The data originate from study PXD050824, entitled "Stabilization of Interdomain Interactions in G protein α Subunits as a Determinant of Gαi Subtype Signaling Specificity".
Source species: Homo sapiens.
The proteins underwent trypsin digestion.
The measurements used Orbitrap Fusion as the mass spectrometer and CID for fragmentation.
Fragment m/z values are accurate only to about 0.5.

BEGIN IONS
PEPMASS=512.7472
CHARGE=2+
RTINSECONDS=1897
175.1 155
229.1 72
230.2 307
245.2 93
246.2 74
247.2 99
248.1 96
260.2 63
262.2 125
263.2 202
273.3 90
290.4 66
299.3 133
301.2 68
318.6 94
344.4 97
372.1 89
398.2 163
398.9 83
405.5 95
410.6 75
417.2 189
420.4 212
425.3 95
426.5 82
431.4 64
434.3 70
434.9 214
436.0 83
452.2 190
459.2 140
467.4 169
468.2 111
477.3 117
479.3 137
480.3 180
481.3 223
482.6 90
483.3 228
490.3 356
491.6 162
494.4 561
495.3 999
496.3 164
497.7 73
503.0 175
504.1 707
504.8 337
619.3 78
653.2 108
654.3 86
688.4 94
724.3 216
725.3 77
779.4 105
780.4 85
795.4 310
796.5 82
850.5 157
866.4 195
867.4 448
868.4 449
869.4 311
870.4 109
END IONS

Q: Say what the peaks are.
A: 175.1 -> y1 +R, 653.2 -> y5, 724.3 -> y6 +A, 301.2 -> b1 +(tmt)-A, 372.1 -> b2 +A, 459.2 -> b3 +S, 619.3 -> b4 +C(cam), 779.4 -> b5 +C(cam), 850.5 -> b6 +A, 229.1 -> y2-NH3, 273.3 -> a1, 344.4 -> a2, 431.4 -> a3, 504.1 -> parent-H2O++, 725.3 -> y6 13C

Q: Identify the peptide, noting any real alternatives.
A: (tmt)-AASC(cam)C(cam)AR
Est. probability: 95%
Alternatives: none close

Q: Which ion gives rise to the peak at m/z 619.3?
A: It is b4 at m/z 619.3: the first 4 residues (AASC), charge 1+.

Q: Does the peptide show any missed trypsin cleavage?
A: Zero.

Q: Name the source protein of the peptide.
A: Major facilitator superfamily domain-containing protein 12 (MFSD12, Q6NUT3), residues 83 to 89.